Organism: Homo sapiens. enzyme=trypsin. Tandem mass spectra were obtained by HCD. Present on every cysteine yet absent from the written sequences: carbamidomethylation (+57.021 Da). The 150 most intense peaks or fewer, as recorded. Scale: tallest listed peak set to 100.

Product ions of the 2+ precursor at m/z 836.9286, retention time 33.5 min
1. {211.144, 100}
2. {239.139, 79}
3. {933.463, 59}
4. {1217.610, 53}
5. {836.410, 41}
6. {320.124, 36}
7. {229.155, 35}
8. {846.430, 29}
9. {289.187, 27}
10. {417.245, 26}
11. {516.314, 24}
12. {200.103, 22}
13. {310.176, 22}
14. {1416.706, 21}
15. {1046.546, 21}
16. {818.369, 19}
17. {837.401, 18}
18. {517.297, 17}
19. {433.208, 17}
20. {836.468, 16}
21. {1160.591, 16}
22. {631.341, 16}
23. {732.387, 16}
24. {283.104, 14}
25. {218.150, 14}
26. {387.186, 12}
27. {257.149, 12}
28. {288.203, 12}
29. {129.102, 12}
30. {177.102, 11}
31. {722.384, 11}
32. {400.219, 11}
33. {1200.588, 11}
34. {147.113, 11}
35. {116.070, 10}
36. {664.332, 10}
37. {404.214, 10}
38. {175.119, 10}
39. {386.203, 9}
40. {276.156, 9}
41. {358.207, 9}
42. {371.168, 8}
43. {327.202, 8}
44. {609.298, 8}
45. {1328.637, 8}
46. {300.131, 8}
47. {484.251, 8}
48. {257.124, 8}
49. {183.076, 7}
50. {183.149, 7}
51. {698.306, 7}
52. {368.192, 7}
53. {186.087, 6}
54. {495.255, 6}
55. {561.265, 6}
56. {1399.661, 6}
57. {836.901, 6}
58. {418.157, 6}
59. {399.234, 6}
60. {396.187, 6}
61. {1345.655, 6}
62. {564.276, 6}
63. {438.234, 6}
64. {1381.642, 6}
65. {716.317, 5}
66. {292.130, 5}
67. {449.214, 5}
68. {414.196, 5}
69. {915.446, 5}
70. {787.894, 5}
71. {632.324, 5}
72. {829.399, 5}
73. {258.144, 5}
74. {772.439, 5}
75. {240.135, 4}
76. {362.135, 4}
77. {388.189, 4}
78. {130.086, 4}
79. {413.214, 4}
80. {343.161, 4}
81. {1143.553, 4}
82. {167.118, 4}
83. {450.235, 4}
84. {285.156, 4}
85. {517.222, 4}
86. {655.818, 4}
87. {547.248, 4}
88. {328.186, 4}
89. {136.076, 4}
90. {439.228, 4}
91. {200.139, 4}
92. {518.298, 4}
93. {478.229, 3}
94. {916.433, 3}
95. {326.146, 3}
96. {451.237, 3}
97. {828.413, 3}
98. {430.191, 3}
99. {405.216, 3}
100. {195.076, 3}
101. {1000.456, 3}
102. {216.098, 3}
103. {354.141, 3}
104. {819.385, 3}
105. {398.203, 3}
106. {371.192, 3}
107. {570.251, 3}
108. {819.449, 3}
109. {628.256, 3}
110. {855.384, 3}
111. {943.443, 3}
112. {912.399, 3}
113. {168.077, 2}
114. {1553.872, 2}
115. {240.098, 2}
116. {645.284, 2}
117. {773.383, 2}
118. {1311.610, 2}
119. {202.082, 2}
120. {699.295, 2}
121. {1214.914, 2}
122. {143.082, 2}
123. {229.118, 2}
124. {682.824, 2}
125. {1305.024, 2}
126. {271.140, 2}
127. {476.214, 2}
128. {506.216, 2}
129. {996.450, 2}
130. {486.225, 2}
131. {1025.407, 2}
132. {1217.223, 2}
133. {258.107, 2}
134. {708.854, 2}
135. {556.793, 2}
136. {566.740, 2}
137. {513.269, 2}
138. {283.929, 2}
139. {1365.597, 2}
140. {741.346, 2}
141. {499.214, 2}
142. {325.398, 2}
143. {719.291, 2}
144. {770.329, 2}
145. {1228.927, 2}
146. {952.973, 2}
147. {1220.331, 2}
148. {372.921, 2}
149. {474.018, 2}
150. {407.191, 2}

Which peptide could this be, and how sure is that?
1. (+42.01)-TIAQGNLSNTDVQAAK: 0.99

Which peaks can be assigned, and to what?
239.14 is b2-H2O, 933.46 is y9, 1217.61 is y12, 229.16 is a2, 846.43 is y8, 289.19 is y3, 417.25 is y4, 516.31 is y5, 200.10 is internal AQ, 310.18 is b3-H2O, 1416.71 is y14, 1046.55 is y10, 1160.59 is y11, 631.34 is y6, 732.39 is y7, 218.15 is y2, 257.15 is b2, 129.10 is y1-H2O, 722.38 is b7-H2O, 400.22 is y4-NH3, 1200.59 is y12-NH3, 147.11 is y1, 116.07 is a1, 664.33 is y13-H2O^2+, 371.17 is internal AQGN, 1328.64 is y13-NH3, 300.13 is internal QGN, 257.12 is internal AQG, 186.09 is internal QG, 495.26 is b5-H2O, 418.16 is internal SNTD, 399.23 is y4-H2O, 438.23 is b4-H2O, 414.20 is internal DVQA, 915.45 is y9-H2O, 829.40 is y8-NH3, 130.09 is y1-NH3, 413.21 is internal QGNL, 343.16 is internal DVQ, 1143.55 is y11-NH3, 285.16 is internal GNL, 328.19 is b3, 200.14 is y2-H2O, 916.43 is y9-NH3, 828.41 is p-NH3^2+, 430.19 is internal NTDV, 216.10 is internal NT, 202.08 is internal SN, 143.08 is internal AA, 271.14 is internal QAA, 708.85 is y14^2+, 513.27 is b5